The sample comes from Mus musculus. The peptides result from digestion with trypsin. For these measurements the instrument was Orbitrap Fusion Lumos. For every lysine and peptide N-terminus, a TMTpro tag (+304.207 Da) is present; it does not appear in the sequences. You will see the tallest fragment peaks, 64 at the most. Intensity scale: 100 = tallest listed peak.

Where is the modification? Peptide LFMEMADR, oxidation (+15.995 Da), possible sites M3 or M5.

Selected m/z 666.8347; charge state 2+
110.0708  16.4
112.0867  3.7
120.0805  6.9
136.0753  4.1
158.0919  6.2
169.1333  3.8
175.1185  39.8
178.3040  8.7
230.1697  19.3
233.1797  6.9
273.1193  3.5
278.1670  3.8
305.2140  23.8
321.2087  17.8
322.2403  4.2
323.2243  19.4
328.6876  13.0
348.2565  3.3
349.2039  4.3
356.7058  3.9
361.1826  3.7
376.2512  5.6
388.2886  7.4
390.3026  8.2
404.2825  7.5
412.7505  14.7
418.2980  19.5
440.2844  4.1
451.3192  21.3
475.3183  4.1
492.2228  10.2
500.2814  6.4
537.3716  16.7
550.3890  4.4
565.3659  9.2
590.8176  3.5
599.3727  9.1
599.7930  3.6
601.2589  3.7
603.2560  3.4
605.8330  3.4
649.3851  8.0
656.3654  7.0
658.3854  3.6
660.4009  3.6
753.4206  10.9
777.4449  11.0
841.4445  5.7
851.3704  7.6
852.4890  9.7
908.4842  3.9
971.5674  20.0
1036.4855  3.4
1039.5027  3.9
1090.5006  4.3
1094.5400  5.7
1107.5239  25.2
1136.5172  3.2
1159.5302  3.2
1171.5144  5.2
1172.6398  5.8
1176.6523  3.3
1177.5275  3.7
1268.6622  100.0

Modification site M3, peptide LFM(+15.99)EMADR. y4 at 492.2228 and b4 at 841.4445 can be explained by M3 but not by M5.

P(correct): 0.99
Peak annotations:
175.12  y1
361.18  y3
492.22  y4
418.30  b1
565.37  b2
841.44  b4
158.09  y1-NH3
273.12  y2-NH3
603.26  y5-H2O
851.37  y7-CH4SO
777.44  b4-CH4SO
908.48  b5-CH4SO
390.30  a1
537.37  a2
112.09  imm. R-NH3
120.08  imm. F
305.21  intact tag